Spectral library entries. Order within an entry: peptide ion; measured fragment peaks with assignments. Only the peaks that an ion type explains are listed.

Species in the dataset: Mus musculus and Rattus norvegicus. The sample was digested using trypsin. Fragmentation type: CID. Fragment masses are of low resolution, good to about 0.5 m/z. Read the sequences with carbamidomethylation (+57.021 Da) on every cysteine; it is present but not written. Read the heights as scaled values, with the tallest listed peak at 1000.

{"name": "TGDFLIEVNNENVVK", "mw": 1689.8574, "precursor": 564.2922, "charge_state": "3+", "x": [246.15,274.09,388.67,408.72,421.32,438.24,458.25,513.83,516.36,522.80,534.27,579.42,588.36,629.43,635.93,647.33,702.44,723.40,772.95,776.40,799.41,816.48,875.49,898.46,915.60,1027.54,1044.60], "h": [116,99,67,142,90,162,357,233,122,814,556,199,373,154,107,1000,433,672,184,709,137,677,184,112,157,125,73], "ann": ["y2+ or a3+","b3+","b7++","y7++","b4+","b8++","y8++","y9-H2O++","b5-H2O+","y9++","b5+","y10++","y5+","b6-H2O+","y11++","b6+","y6+","b13++","b14++","b7+","y7-NH3+","y7+","b8+","y8-NH3+","y8+","y9-NH3+","y9+"]}
Reliability: very high, 99%

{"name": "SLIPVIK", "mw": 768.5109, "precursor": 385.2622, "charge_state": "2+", "x": [173.10,201.07,260.22,314.25,456.39,569.47,623.46], "h": [401,301,10,107,544,1000,24], "ann": ["a2+","b2+","y2+","b3+","y4+","y5+","b6+"]}
Reliability: high, 85%

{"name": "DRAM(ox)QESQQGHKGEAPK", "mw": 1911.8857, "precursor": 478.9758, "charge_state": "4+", "x": [272.09,343.15,374.21,490.17,491.21,501.28,531.52,540.42,583.92,618.24,639.48,648.46], "h": [42,85,91,162,32,39,128,98,1000,87,128,221], "ann": ["b2+","b3+","b6++","b4+","b4+ isotope","y5+","y10-H2O++","y10++","y11++","b5+","y12-H2O++","y12++"]}
Reliability: very high, 99%

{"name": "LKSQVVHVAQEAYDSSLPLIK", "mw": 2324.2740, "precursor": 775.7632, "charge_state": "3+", "x": [470.36,471.35,546.07,583.50,610.60,646.10,652.54,670.48,727.62,792.60,828.68,836.35,872.57,891.53,962.65,1033.81,1035.66,1036.63,1042.94,1106.62], "h": [419,153,136,135,302,1000,453,183,775,142,152,358,737,140,155,183,573,426,664,203], "ann": ["y4+","y4+ isotope","b10++","y5+","b11++","b12++","y6-H2O+","y6+","b13++","b7+","b15++","y15++","y8+","b8+","b9+","b19++ or y19-H2O++","y9+","y9+ isotope","y19++","y10+ or y20++"]}
Reliability: very high, 99%